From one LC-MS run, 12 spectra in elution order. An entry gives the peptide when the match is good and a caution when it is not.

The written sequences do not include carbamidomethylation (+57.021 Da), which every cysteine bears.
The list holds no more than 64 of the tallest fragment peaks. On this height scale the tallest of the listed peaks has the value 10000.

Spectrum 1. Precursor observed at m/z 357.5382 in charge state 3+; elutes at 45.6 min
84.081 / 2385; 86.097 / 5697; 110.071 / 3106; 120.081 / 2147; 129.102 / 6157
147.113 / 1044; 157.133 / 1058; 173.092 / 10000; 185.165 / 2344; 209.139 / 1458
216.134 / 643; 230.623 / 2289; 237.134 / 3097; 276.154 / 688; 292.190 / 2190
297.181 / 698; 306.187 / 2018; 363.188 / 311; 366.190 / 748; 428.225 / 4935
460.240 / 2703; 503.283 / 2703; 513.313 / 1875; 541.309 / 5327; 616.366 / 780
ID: HVFKVPSKE
Probability correct: 0.99
Calculated mass: 1069.5920 Da | Explained intensity: 49% | Cleavages seen: 4 of 8 | Precursor neutral mass: 1069.593 Da
Assigned peaks:
mz,ion
84.081,Imm-K-NH3
110.071,Imm-H
120.081,Imm-F
173.092,y(3)-H2O^2
209.139,a(2)
216.134,internal SK
230.623,y(4)^2
237.134,b(2)
276.154,y(2)
297.181,b(5)-H2O^2
306.187,b(5)^2
363.188,y(3)
366.190,b(3)-H2O
460.240,y(4)

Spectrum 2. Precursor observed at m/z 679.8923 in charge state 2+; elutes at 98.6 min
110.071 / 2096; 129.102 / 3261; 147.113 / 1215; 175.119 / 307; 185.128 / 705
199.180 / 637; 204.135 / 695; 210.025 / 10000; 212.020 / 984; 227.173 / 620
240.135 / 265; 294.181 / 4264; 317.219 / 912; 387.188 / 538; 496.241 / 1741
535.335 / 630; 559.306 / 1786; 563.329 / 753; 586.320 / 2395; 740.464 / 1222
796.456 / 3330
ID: LLAQHPLPGDLGK
Probability correct: 0.99
Calculated mass: 1357.7718 Da | Explained intensity: 43% | Cleavages seen: 6 of 12 | Precursor neutral mass: 1357.770 Da
Assigned peaks:
mz,ion
110.071,Imm-H
129.102,y(1)-H2O
147.113,y(1)
199.180,a(2)
204.135,y(2)
227.173,b(2)
317.219,y(3)
535.335,a(5)
563.329,b(5)
586.320,y(6)
796.456,y(8)

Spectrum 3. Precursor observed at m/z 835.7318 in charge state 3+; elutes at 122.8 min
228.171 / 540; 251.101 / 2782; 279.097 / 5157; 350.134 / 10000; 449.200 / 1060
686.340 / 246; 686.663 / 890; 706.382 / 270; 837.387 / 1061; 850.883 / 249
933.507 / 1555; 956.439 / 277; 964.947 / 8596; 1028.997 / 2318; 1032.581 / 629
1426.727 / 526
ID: DYAVKPMNCPCHVQVFNQGLK
Probability correct: 0.90
Calculated mass: 2504.1763 Da | Explained intensity: 93% | Cleavages seen: 8 of 20 | Precursor neutral mass: 2504.174 Da
Assigned peaks:
mz,ion
228.171,internal VK
251.101,a(2)
279.097,b(2)
350.134,b(3)
449.200,b(4)
706.382,y(6)
933.507,y(8)
956.439,y(16)-NH3^2
964.947,y(16)^2
1028.997,y(17)^2
1032.581,y(9)
1426.727,y(12)

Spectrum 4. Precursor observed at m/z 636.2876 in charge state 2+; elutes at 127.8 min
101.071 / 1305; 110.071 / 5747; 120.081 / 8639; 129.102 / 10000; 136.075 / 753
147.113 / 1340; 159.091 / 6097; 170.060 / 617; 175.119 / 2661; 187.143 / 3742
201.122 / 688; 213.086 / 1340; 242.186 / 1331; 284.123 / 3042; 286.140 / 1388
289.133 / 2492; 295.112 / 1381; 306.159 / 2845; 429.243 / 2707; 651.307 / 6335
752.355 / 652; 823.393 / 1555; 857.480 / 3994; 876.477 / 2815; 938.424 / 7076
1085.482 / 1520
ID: WFDATPSEYR
Probability correct: 0.99
Calculated mass: 1270.5619 Da | Explained intensity: 48% | Cleavages seen: 6 of 9 | Precursor neutral mass: 1270.561 Da
Assigned peaks:
mz,ion
120.081,Imm-F
136.075,Imm-Y
159.091,Imm-W
175.119,y(1)
286.140,internal TPS
306.159,a(2)
651.307,y(5)
752.355,y(6)
823.393,y(7)
938.424,y(8)
1085.482,y(9)

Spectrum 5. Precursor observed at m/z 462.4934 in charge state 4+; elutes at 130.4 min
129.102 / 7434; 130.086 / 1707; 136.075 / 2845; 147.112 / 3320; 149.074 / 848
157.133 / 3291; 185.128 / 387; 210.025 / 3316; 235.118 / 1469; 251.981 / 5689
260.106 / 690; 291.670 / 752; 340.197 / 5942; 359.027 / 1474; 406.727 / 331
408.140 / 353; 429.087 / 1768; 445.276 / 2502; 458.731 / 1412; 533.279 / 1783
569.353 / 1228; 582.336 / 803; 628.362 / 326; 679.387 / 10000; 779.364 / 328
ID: MQFKDEYLIPHAAGVK
Probability correct: 0.90
Calculated mass: 1845.9447 Da | Explained intensity: 66% | Cleavages seen: 5 of 15 | Precursor neutral mass: 1845.944 Da
Assigned peaks:
mz,ion
129.102,y(1)-H2O
130.086,y(1)-NH3
136.075,Imm-Y
147.112,y(1)
235.118,internal PH
260.106,b(2)
291.670,y(6)^2
340.197,y(7)^2
408.140,internal DEY
445.276,y(5)
533.279,internal PHAAGV
582.336,y(6)
679.387,y(7)

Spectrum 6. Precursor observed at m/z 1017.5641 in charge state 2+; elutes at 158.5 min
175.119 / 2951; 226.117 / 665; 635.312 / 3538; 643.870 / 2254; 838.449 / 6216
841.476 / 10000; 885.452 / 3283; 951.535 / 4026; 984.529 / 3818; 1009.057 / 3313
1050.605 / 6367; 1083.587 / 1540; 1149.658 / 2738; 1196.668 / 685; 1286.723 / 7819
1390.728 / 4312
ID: [Gln->pyro-Glu]-QLQPQGIHVVIGHGAELVR
Probability correct: 0.90
Calculated mass: 2033.1170 Da | Explained intensity: 93% | Cleavages seen: 8 of 18 | Precursor neutral mass: 2033.114 Da
Assigned peaks:
mz,ion
175.119,y(1)
226.117,internal QP
635.312,b(6)
643.870,y(12)^2
838.449,y(8)
841.476,y(16)^2
885.452,b(8)
951.535,y(9)
984.529,b(9)
1009.057,precursor-NH3^2
1050.605,y(10)
1083.587,b(10)
1149.658,y(11)
1196.668,b(11)
1286.723,y(12)

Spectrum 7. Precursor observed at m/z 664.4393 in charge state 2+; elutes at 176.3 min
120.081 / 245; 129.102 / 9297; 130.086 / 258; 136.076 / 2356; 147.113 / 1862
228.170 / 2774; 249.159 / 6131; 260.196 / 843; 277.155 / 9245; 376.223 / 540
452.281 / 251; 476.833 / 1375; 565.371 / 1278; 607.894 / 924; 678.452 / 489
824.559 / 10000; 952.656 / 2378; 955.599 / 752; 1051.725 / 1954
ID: IYVKPLLQLIK
Probability correct: 0.99
Calculated mass: 1326.8639 Da | Explained intensity: 99% | Cleavages seen: 7 of 10 | Precursor neutral mass: 1326.864 Da
Assigned peaks:
mz,ion
129.102,y(1)-H2O
130.086,y(1)-NH3
136.076,Imm-Y
147.113,y(1)
228.170,internal VK
249.159,a(2)
260.196,y(2)
277.155,b(2)
376.223,b(3)
476.833,y(8)^2
565.371,internal PLLQL
607.894,y(10)^2
678.452,internal PLLQLI
824.559,y(7)
952.656,y(8)
955.599,b(8)
1051.725,y(9)

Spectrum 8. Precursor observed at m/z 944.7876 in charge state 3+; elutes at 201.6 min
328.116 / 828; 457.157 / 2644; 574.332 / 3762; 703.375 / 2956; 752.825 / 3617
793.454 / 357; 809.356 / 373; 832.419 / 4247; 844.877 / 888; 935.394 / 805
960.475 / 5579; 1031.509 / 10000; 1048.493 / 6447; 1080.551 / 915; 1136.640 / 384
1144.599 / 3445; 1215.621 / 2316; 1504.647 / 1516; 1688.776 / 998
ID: YIGMDHFALPDDELAIAQEEGTLQR
Probability correct: 0.90
Calculated mass: 2831.3436 Da | Explained intensity: 97% | Cleavages seen: 10 of 24 | Precursor neutral mass: 2831.341 Da
Assigned peaks:
mz,ion
328.116,internal PDD
457.157,internal PDDE
574.332,y(5)
703.375,y(6)
752.825,b(13)^2
809.356,b(14)^2
832.419,y(7)
844.877,b(15)^2
935.394,b(8)
960.475,y(8)
1031.509,y(9)
1048.493,b(9)
1144.599,y(10)
1215.621,y(11)
1504.647,b(13)
1688.776,b(15)

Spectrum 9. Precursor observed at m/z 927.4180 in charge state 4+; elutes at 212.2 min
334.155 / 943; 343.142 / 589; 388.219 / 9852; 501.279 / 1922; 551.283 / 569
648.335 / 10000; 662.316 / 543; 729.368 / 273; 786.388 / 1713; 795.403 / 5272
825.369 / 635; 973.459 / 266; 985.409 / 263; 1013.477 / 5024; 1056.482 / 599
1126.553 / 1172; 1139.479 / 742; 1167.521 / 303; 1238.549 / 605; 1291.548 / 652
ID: FWDEQQSFAVTEQPGKDTYYCLSMFPYPSGK
Probability correct: 0.90
Calculated mass: 3705.6432 Da | Explained intensity: 83% | Cleavages seen: 9 of 30 | Precursor neutral mass: 3705.643 Da
Assigned peaks:
mz,ion
334.155,b(2)
388.219,y(4)
551.283,y(5)
648.335,y(6)
662.316,internal PGKDTY
795.403,y(7)
1013.477,y(9)
1126.553,y(10)
1139.479,b(9)
1238.549,b(10)

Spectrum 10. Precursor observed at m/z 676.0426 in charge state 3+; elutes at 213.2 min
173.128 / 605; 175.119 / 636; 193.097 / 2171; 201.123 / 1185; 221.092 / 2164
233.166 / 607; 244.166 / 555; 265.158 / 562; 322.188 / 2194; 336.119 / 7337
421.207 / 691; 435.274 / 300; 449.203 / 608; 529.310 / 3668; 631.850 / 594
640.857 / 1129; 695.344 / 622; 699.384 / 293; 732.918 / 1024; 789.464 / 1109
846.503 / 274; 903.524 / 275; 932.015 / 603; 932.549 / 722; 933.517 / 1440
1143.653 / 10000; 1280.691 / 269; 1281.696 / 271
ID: YGDLIALHPLGFSLPVGTR
Probability correct: 0.99
Calculated mass: 2025.1047 Da | Explained intensity: 90% | Cleavages seen: 9 of 18 | Precursor neutral mass: 2025.106 Da
Assigned peaks:
mz,ion
173.128,internal SL-CO
175.119,y(1)
193.097,a(2)
201.123,internal SL
221.092,b(2)
265.158,y(5)^2
322.188,internal ALH
336.119,b(3)
421.207,a(4)
435.274,internal IALH
449.203,b(4)
529.310,y(5)
631.850,y(12)-H2O^2
640.857,y(12)^2
732.918,y(14)^2
789.464,y(15)^2
903.524,y(17)^2
933.517,y(9)
1143.653,y(11)

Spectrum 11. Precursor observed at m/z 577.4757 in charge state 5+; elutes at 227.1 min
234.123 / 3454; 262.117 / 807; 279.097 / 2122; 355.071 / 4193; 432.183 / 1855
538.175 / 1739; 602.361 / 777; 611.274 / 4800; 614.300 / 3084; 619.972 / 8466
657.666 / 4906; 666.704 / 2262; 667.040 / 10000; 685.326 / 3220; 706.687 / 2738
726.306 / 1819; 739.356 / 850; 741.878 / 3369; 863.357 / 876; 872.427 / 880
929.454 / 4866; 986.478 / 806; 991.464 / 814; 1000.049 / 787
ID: GDYDSINFINNFLHQIKHDGTYDR as its M+1 isotope
Probability correct: 0.80
Next best: GDYDSLNFIDNFLHQIKHDGTYDR (confidence 0.10)
Precursor neutral mass: 2882.342 Da (M+1 peak)
Assigned peaks under the best match:
mz,ion
234.123,internal NF-CO
262.117,internal NF
279.097,internal DY
432.183,y(7)^2
538.175,b(5)
611.274,y(5)
619.972,y(15)^3
657.666,y(16)^3
685.326,y(11)^2
706.687,y(17)^3
726.306,y(6)
741.878,y(12)^2
863.357,y(7)
872.427,y(14)^2
929.454,y(15)^2
991.464,y(8)

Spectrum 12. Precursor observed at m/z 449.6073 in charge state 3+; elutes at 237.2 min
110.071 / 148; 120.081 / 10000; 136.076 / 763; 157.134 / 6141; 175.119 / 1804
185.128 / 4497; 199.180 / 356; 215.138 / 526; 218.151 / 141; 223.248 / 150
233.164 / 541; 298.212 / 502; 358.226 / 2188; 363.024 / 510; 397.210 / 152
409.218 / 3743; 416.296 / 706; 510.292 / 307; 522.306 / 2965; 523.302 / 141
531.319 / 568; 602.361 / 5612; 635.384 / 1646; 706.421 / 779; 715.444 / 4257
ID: ALLETLALIAYR
Probability correct: 0.50
Next best: ALLETIALIAYR (confidence 0.50)
Precursor neutral mass: 1345.800 Da
Assigned peaks under the best match:
mz,ion
136.076,Imm-Y
157.134,a(2)
175.119,y(1)
185.128,b(2)
215.138,internal TL
298.212,b(3)
409.218,y(3)
510.292,b(5)-H2O
522.306,y(4)
635.384,y(5)
706.421,y(6)

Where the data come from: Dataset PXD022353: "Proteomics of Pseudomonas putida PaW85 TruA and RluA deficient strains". The sample material stems from Pseudomonas putida KT2440. The protease here was trypsin. Instrument = LTQ Orbitrap XL.